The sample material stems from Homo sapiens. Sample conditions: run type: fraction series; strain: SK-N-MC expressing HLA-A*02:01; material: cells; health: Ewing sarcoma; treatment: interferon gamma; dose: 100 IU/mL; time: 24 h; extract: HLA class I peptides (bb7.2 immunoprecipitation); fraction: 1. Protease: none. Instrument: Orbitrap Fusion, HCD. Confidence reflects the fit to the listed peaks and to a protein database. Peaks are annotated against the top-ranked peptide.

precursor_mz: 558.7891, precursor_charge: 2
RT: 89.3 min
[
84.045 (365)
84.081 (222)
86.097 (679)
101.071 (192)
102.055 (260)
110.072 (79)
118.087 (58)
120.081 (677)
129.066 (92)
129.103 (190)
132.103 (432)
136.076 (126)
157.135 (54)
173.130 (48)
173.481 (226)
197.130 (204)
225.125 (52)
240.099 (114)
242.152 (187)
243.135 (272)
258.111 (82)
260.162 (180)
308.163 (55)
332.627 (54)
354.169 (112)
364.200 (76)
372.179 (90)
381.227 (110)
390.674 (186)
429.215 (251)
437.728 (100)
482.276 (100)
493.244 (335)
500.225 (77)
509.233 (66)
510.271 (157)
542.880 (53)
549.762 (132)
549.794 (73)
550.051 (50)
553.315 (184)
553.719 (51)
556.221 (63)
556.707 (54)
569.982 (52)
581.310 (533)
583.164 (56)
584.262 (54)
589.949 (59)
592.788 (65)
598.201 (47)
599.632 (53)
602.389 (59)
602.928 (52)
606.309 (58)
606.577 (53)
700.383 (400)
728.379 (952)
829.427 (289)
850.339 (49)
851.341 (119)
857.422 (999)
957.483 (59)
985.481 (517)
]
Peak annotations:
  132.10 y1 +L
  260.16 y2 +Q
  225.13 b2 +(-17.03)-QL
  381.23 b3 +R
  510.27 b4 +E
  581.31 b5 +A
  728.38 b6 +F
  857.42 b7 +E
  429.22 b7 2+
  985.48 b8 +Q
  493.24 b8 2+
  242.15 y2-H2O
  243.14 y2-NH3
  372.18 y3-NH3
  437.73 y7-H2O 2+
  364.20 b3-NH3
  84.05 a1
  197.13 a2
  482.28 a4
  553.32 a5
  700.38 a6
  829.43 a7
  957.48 a8
  240.10 internal EQ-H2O
  258.11 internal EQ
  86.10 L/I immonium
  101.07 Q immonium
  102.06 E immonium
  120.08 F immonium
Likeliest peptide: (-17.03)-QLREAFEQL 0.99
Mods: cyclisation to pyroglutamate on the N-terminus
Elemental formula: C50H77N13O16
Calculated mass: 1115.5611 Da
Matched intensity: 75%
Protein's organism: Homo sapiens
Precursor neutral mass: 1115.564 Da